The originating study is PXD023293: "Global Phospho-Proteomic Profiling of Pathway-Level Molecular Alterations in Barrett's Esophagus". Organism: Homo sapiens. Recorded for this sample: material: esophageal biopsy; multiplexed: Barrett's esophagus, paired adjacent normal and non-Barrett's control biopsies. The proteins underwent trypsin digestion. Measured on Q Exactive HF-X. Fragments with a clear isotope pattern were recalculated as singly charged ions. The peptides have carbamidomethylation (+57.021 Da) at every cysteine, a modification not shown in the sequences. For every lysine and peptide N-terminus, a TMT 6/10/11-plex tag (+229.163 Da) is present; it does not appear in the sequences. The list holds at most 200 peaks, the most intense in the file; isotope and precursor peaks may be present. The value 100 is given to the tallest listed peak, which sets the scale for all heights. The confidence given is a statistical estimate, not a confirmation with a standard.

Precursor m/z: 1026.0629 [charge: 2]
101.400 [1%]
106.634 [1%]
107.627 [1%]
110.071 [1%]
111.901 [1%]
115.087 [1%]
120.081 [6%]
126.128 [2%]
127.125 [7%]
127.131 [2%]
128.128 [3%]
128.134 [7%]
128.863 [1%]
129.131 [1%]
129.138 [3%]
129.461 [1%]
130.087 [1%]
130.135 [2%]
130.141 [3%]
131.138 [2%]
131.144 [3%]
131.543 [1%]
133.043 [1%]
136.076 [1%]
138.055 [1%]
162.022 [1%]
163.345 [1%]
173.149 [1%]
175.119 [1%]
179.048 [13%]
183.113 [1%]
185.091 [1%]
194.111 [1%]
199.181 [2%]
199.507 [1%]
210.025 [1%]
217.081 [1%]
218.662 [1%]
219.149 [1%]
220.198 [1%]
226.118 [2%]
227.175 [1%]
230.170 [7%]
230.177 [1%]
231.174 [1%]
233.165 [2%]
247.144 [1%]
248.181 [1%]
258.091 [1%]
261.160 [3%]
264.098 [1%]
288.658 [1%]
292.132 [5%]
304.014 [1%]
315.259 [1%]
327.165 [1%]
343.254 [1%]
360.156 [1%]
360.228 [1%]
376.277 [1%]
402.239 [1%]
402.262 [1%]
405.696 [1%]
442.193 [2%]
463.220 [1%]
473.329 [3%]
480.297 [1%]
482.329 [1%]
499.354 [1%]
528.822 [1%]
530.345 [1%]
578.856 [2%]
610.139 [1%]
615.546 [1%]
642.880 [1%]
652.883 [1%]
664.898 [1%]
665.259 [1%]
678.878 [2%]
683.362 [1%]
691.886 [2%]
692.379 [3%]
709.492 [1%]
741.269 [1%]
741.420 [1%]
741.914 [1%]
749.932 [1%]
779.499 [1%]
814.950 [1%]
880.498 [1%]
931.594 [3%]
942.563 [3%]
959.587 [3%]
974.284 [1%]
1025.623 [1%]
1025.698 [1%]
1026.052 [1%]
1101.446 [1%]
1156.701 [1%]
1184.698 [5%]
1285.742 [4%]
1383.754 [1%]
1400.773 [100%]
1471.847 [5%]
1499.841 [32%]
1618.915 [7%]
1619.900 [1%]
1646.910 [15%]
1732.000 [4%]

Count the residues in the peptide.
Length: 15 residues.

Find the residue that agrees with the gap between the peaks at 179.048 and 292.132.
Difference 113.084, in line with leucine or isoleucine (L/I) (residue mass 113.084).

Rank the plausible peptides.
LRPLSYPQTDVFLIC
Confidence: near certain
Lower-ranked matches: nothing close

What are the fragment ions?
179.048 y1; 292.132 y2; 343.254 b1; 499.354 b2; 709.492 b4; 959.587 b6; 528.822 b7++; 1184.698 b8; 1285.742 b9; 1400.773 b10; 1499.841 b11; 1646.910 b12; 880.498 b13++; 482.329 b2-NH3; 779.499 b5-NH3; 942.563 b6-NH3; 1383.754 b10-NH3; 691.886 b10-H2O++; 692.379 b10-NH3++; 741.420 b11-H2O++; 741.914 b11-NH3++; 814.950 b12-H2O++; 315.259 a1; 931.594 a6; 1156.701 a8; 1471.847 a11; 1618.915 a12; 199.181 internal-LI-CO; 217.081 internal-TD; 219.149 internal-VF-CO; 226.118 internal-PQ; 227.175 internal-LI; 233.165 internal-FL-CO; 247.144 internal-VF; 261.160 internal-FL; 327.165 internal-PQT; 360.228 internal-VFL; 442.193 internal-PQTD; 463.220 internal-TDVF; 120.081 immonium F; 133.043 immonium C(cam); 136.076 immonium Y; 230.170 tag ion; 126.128 reporter; 127.125 reporter; 127.131 reporter; 128.128 reporter; 128.134 reporter; 129.131 reporter; 129.138 reporter; 130.135 reporter; 130.141 reporter; 131.138 reporter; 131.144 reporter; 231.174 tag ion isotope

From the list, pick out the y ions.
y1 and y2.

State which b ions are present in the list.
b1, b2, b4, b6, b7, b8, b9, b10, b11, b12 and b13.

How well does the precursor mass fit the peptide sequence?
Calc. m/z 1026.0635, error -0.6 ppm.

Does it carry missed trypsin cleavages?
No missed sites.